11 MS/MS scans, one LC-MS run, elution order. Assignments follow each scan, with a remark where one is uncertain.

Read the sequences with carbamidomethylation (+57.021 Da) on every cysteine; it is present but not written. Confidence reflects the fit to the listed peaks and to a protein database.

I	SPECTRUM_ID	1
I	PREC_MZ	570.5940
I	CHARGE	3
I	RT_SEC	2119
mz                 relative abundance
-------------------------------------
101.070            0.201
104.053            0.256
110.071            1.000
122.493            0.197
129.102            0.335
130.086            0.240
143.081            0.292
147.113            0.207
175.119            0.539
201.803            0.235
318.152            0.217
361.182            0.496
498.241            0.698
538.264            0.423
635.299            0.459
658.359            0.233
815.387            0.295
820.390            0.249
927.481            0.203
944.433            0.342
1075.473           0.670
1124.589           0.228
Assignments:
m/z 175.119: y1 +R
m/z 361.182: y3 +AD
m/z 498.241: y4 +H
m/z 635.299: y5 +H
m/z 318.152: y5++
m/z 815.387: b7
m/z 944.433: b8 +E
m/z 1075.473: b9 +M
m/z 104.053: M immonium
m/z 110.071: H immonium
Best hit: ERAESIEEMHHADR - 90%
Modifications: none; Theoretical neutral mass: 1708.7587 Da; Precursor error: +0.8 ppm

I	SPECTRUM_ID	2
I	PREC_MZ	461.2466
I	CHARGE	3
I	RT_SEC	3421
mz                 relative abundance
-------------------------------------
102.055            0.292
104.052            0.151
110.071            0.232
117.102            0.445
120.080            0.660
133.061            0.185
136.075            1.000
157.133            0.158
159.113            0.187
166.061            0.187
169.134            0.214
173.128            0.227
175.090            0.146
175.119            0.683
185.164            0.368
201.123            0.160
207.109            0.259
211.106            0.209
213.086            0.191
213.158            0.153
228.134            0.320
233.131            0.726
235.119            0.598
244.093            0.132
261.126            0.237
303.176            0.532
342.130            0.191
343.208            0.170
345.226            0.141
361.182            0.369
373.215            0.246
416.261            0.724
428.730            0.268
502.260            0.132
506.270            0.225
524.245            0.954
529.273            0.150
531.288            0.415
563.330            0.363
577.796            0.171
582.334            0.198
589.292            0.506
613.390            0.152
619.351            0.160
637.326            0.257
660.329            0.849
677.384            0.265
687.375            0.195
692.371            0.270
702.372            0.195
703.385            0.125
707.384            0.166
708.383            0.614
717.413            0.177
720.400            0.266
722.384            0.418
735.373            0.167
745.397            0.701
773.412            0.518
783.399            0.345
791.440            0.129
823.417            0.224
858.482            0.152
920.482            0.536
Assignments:
m/z 175.119: y1 +R
m/z 373.215: y3 +TP
m/z 502.260: y4 +E
m/z 589.292: y5 +S
m/z 702.372: y6 +I
m/z 773.412: y7 +A
m/z 920.482: y8 +F
m/z 529.273: y9++ +H
m/z 577.796: y10++ +P
m/z 228.134: b2 +VQ
m/z 211.106: b2-NH3
m/z 102.055: E immonium
m/z 110.071: H immonium
m/z 120.080: F immonium
Best hit: VQPHFAISETPR - 99%
Modifications: none; Theoretical neutral mass: 1380.7150 Da; Precursor error: +2.1 ppm
Probably mixed in: M(ox)LEDAGLR, charge 2, m/z 460.73; its peaks: b2 261.126, y3 345.226, y4 416.261, y5 531.288, y6 660.329

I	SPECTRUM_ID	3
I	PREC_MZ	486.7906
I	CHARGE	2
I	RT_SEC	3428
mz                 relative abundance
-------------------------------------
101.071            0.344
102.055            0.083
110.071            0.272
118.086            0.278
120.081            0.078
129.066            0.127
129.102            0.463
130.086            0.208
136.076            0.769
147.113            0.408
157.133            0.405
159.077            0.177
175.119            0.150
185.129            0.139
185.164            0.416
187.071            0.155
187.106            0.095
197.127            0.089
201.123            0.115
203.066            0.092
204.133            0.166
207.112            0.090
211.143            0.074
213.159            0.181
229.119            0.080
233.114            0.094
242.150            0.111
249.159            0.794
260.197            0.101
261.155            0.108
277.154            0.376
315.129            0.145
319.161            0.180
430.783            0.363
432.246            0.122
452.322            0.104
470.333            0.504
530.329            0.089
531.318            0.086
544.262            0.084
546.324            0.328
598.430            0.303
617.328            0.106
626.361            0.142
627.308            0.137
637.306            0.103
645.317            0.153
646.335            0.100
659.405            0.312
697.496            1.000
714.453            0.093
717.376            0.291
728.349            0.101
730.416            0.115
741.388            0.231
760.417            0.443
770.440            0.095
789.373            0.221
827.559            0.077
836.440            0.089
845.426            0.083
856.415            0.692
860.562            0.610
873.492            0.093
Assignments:
m/z 147.113: y1 +K
m/z 204.133: y2 +G
m/z 530.329: y6
m/z 760.417: y8 +TE
m/z 213.159: b2 +VL
m/z 129.102: y1-H2O
m/z 130.086: y1-NH3
m/z 187.106: y2-NH3
m/z 185.164: a2
m/z 102.055: E immonium
Best hit: VLTEAAIAGK - 90%
Modifications: none; Theoretical neutral mass: 971.5651 Da; Precursor error: +1.5 ppm

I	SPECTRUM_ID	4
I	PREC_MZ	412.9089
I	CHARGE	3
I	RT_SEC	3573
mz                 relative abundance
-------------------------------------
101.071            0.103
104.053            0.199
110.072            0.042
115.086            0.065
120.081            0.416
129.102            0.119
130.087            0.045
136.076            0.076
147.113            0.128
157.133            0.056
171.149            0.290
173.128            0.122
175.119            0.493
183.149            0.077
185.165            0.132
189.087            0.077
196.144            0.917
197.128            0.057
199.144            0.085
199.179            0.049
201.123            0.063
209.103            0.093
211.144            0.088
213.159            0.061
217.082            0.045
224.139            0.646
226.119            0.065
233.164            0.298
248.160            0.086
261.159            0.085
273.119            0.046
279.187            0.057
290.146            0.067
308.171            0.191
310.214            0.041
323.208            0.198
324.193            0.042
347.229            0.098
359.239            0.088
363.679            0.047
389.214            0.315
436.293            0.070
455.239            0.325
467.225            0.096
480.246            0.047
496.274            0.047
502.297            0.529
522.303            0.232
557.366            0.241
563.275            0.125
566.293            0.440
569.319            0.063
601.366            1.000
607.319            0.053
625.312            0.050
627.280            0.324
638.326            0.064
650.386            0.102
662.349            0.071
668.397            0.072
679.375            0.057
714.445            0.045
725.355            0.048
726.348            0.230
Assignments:
m/z 147.113: y1 +K
m/z 248.160: y2 +T
m/z 347.229: y3 +V
m/z 557.366: y5 +PI
m/z 279.187: y5++
m/z 209.103: b2 +AH
m/z 308.171: b3 +V
m/z 455.239: b4 +F
m/z 129.102: y1-H2O
m/z 130.087: y1-NH3
m/z 668.397: y6-NH3
m/z 101.071: Q immonium
m/z 110.072: H immonium
m/z 120.081: F immonium
Best hit: AHVFPQPIVTK - 99%
Modifications: none; Theoretical neutral mass: 1235.7026 Da; Precursor error: +1.8 ppm

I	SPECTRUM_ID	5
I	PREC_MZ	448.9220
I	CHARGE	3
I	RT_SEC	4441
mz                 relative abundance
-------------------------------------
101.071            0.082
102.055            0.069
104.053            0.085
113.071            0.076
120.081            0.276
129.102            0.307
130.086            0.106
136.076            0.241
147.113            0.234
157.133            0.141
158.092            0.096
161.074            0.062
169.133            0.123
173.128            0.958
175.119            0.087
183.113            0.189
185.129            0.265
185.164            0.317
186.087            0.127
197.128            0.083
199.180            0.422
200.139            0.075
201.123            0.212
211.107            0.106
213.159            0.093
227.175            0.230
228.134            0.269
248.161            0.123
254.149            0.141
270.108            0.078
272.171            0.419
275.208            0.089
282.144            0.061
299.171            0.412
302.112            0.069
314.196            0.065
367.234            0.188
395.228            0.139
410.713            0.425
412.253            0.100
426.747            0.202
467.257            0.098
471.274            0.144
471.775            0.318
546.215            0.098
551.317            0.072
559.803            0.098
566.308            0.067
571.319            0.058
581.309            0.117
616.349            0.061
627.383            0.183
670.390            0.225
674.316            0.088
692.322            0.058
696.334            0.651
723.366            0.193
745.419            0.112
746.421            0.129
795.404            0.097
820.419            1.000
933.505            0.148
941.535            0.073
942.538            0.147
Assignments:
m/z 147.113: y1 +K
m/z 275.208: y2 +K
m/z 551.317: y4 +FE
m/z 723.366: y6 +GD
m/z 820.419: y7 +P
m/z 410.713: y7++
m/z 933.505: y8 +L
m/z 467.257: y8++
m/z 228.134: b2 +LN
m/z 299.171: b3 +A
m/z 412.253: b4 +L
m/z 129.102: y1-H2O
m/z 130.086: y1-NH3
m/z 211.107: b2-NH3
m/z 282.144: b3-NH3
m/z 395.228: b4-NH3
m/z 200.139: a2
m/z 270.108: int(PGD)
m/z 546.215: int(PGDFE)
m/z 674.316: int(PGDFEK)
m/z 102.055: E immonium
m/z 120.081: F immonium
Best hit: LNALLPGDFEKK - 50%; or LNALIPGDFEKK - 50%
Mass alone cannot separate the I and L versions.

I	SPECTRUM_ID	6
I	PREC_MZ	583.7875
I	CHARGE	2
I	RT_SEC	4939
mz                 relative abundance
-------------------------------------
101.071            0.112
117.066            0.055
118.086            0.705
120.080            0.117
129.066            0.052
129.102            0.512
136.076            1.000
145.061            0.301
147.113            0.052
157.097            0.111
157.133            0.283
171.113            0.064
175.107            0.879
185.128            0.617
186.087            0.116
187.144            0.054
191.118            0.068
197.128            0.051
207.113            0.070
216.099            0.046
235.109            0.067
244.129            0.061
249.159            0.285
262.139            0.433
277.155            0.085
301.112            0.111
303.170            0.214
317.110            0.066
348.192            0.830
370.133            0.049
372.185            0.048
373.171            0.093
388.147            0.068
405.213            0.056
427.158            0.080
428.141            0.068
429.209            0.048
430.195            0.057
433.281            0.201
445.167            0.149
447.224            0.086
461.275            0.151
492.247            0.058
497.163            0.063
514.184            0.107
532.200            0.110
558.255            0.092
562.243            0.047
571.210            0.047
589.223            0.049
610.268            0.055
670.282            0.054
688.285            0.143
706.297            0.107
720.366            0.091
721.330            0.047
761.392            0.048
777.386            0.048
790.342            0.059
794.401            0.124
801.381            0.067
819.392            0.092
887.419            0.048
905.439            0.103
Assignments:
m/z 118.086: y1 +V
m/z 175.107: y2 +G
m/z 262.139: y3 +S
m/z 447.224: y5 +GQ
m/z 562.243: y6 +D
m/z 706.297: y8 +GS
m/z 819.392: y9 +I
m/z 185.128: b2 +IA
m/z 348.192: b3 +Y
m/z 461.275: b4 +I
m/z 720.366: b7 +GSD
m/z 777.386: b8 +G
m/z 905.439: b9 +Q
m/z 157.097: y2-H2O
m/z 244.129: y3-H2O
m/z 372.185: y4-H2O
m/z 373.171: y4-NH3
m/z 429.209: y5-H2O
m/z 430.195: y5-NH3
m/z 688.285: y8-H2O
m/z 801.381: y9-H2O
m/z 887.419: b9-H2O
m/z 157.133: a2
m/z 433.281: a4
m/z 117.066: int(GS-CO)
m/z 145.061: int(GS)
m/z 171.113: int(IG)
m/z 186.087: int(GQ)
m/z 207.113: int(AY-CO)
m/z 216.099: int(QS)
m/z 235.109: int(AY)
m/z 249.159: int(YI-CO)
m/z 277.155: int(YI)
m/z 301.112: int(DGQ)
m/z 317.110: int(GSDG)
m/z 388.147: int(SDGQ)
m/z 405.213: int(AYIG)
m/z 101.071: Q immonium
m/z 136.076: Y immonium
Best hit: IAYIGSDGQSGV - 99%
Modifications: none; Theoretical neutral mass: 1165.5615 Da; Precursor error: -0.9 ppm

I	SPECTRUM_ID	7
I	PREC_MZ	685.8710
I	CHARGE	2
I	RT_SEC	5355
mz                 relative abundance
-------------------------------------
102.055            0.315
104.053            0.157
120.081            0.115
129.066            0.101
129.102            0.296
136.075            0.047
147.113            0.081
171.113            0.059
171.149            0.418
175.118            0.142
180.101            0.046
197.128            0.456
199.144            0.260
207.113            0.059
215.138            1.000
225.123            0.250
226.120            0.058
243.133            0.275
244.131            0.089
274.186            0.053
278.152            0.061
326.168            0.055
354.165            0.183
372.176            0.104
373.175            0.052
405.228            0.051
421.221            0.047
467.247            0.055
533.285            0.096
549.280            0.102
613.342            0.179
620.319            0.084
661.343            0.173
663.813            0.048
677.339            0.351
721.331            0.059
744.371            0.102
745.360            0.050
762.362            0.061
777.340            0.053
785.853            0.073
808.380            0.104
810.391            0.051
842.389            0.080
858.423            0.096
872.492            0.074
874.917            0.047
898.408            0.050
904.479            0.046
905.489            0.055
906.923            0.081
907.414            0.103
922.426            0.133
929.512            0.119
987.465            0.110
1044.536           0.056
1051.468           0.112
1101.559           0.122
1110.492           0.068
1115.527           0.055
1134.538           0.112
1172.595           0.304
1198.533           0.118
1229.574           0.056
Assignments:
m/z 147.113: y1 +K
m/z 278.152: y2 +M
m/z 872.492: y8
m/z 929.512: y9 +G
m/z 1044.536: y10 +D
m/z 1101.559: y11 +G
m/z 1172.595: y12 +A
m/z 199.144: b2 +VV
m/z 129.102: y1-H2O
m/z 171.149: a2
m/z 102.055: E immonium
m/z 104.053: M immonium
Best hit: VVAGDGPEALALMK - 99%
Modifications: none; Theoretical neutral mass: 1369.7275 Da; Precursor error: -0.1 ppm
Probably mixed in: EIELEDKFENMGAQM(ox)VR, charge 3, m/z 685.66; its peaks: y1 175.118, b2 243.133, y2 274.186, b3 372.176, y3 421.221, y4 549.280, y5 620.319, y6 677.339, y7 808.380, y8 922.426, y9 1051.468, y10 1198.533

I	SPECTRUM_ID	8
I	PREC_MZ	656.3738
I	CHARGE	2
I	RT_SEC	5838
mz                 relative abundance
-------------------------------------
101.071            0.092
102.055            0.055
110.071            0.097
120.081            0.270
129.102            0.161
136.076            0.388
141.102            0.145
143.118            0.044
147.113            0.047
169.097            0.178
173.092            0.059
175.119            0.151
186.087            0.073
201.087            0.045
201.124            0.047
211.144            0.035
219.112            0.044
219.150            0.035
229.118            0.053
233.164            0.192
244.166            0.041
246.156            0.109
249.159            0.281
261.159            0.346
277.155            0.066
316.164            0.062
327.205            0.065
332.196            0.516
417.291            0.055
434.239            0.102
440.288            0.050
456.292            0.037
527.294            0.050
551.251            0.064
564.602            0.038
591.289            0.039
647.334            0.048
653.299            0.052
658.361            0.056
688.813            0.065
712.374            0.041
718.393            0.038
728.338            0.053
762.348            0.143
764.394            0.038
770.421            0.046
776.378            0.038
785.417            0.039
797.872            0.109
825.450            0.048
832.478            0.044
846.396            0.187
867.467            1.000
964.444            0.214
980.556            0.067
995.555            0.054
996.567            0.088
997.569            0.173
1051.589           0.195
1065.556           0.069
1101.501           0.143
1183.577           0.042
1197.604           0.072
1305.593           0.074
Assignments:
m/z 175.119: y1 +R
m/z 456.292: y4 +IAP
m/z 770.421: y7 +ANE
m/z 867.467: y8 +P
m/z 434.239: y8++
m/z 980.556: y9 +L
m/z 1051.589: y10 +A
m/z 261.159: b2 +LF
m/z 332.196: b3 +A
m/z 233.164: a2
m/z 102.055: E immonium
m/z 120.081: F immonium
Best hit: LFALPANEIAPR - 99%
Modifications: none; Theoretical neutral mass: 1310.7347 Da; Precursor error: -1.2 ppm
Probably mixed in: IYPAFAGFHGMEETIER, charge 3, m/z 656.65; its peaks: b2 277.155, y5 647.334, y6 776.378, y8 964.444, y9 1101.501, y11 1305.593

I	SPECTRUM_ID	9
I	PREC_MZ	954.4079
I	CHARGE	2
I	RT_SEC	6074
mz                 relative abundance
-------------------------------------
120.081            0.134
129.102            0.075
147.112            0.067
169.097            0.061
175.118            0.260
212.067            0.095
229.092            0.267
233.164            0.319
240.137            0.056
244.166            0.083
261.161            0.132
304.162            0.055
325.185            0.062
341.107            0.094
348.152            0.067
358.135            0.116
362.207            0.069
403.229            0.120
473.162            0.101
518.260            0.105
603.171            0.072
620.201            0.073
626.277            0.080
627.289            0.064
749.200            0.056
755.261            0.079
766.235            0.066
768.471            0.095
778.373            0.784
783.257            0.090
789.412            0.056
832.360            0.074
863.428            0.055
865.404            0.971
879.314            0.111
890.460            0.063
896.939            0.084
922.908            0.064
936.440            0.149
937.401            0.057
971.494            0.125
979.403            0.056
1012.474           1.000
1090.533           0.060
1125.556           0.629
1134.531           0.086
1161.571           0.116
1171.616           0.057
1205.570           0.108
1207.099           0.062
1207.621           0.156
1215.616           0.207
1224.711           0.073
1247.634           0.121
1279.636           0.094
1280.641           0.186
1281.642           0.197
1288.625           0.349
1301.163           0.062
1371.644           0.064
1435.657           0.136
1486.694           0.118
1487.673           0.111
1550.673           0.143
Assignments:
m/z 175.118: y1 +R
m/z 304.162: y2 +E
m/z 403.229: y3 +V
m/z 518.260: y4 +D
m/z 778.373: y6 +PY
m/z 865.404: y7 +S
m/z 1012.474: y8 +F
m/z 1125.556: y9 +L
m/z 1288.625: y10 +Y
m/z 1435.657: y11 +M(ox)
m/z 1550.673: y12 +D
m/z 229.092: b2 +NN
m/z 358.135: b3 +E
m/z 473.162: b4 +D
m/z 620.201: b5 +M(ox)
m/z 783.257: b6 +Y
m/z 212.067: b2-NH3
m/z 341.107: b3-NH3
m/z 603.171: b5-NH3
m/z 766.235: b6-NH3
m/z 879.314: b7-NH3
m/z 755.261: a6
m/z 233.164: int(LF-CO)
m/z 261.161: int(LF)
m/z 120.081: F immonium
Best hit: NNEDM(ox)YLFSPYDVER - 99%
Modifications: oxidation on M5; Theoretical neutral mass: 1906.8043 Da; Precursor error: -1.6 ppm

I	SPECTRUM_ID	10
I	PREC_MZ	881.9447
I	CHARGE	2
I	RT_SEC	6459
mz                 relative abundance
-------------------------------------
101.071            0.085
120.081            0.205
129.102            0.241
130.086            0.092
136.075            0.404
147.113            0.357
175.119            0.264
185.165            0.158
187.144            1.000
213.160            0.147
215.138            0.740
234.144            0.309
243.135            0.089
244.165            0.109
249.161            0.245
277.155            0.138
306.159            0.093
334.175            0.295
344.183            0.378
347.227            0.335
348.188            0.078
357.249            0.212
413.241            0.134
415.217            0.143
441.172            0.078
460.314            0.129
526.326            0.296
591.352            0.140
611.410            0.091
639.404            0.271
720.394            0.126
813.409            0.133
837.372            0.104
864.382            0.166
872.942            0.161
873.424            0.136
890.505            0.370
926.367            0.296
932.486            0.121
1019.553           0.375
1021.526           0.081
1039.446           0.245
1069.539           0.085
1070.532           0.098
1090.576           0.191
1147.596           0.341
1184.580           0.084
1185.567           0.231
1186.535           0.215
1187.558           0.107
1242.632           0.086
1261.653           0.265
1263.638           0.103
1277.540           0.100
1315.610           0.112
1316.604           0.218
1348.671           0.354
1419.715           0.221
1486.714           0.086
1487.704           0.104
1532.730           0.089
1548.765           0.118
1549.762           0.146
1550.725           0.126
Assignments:
m/z 147.113: y1 +K
m/z 234.144: y2 +S
m/z 347.227: y3 +L
m/z 460.314: y4 +I
m/z 591.352: y5 +M
m/z 720.394: y6 +E
m/z 890.505: y8 +GL
m/z 1019.553: y9 +E
m/z 1090.576: y10 +A
m/z 1147.596: y11 +G
m/z 1261.653: y12 +N
m/z 1348.671: y13 +S
m/z 1419.715: y14 +A
m/z 1548.765: y15 +E
m/z 215.138: b2 +TL
m/z 344.183: b3 +E
m/z 415.217: b4 +A
m/z 129.102: y1-H2O
m/z 130.086: y1-NH3
m/z 187.144: a2
m/z 872.942: p-H2O++
m/z 873.424: p-NH3++
m/z 243.135: int(LE)
m/z 1549.762: y15 isotope
Best hit: TLEASNGAEGLEMILSK - 70%; or TIEASNGAEGLEMILSK - 25%
Mass alone cannot separate the I and L versions.

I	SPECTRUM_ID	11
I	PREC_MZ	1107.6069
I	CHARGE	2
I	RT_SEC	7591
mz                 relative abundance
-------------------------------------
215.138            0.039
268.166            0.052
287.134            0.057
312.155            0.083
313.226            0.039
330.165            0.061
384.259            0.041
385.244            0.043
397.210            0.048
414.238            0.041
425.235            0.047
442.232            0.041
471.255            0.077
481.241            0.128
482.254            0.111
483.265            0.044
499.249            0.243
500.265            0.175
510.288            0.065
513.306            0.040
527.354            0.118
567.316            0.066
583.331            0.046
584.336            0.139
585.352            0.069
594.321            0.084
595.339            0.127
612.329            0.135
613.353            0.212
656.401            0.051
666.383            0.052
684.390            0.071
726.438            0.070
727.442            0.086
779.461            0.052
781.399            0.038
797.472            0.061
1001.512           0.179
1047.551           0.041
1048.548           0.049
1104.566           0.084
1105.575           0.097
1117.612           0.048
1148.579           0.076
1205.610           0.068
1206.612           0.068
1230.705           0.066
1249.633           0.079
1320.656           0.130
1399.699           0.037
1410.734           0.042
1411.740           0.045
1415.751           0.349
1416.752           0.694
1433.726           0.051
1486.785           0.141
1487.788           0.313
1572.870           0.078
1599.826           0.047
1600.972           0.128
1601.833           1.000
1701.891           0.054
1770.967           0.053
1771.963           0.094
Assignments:
m/z 527.354: y5
m/z 656.401: y6 +E
m/z 727.442: y7 +A
m/z 1117.612: y11
m/z 1230.705: y12 +L
m/z 1572.870: y16
m/z 1701.891: y17 +E
m/z 287.134: b3 +ANT
m/z 513.306: b5 +LL
m/z 1487.788: b15
Best hit: ANTLLEDGGILSGFVAEPILGK - 90%
Modifications: none; Theoretical neutral mass: 2213.1943 Da; Precursor error: +2.2 ppm

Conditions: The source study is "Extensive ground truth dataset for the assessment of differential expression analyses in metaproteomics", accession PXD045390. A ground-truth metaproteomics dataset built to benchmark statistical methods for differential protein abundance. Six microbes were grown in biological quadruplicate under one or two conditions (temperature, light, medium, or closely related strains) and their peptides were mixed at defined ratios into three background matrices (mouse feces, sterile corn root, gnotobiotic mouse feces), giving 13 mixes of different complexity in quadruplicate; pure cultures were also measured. Digestion: trypsin. Instrument: Orbitrap Exploris 480; fragmentation: HCD.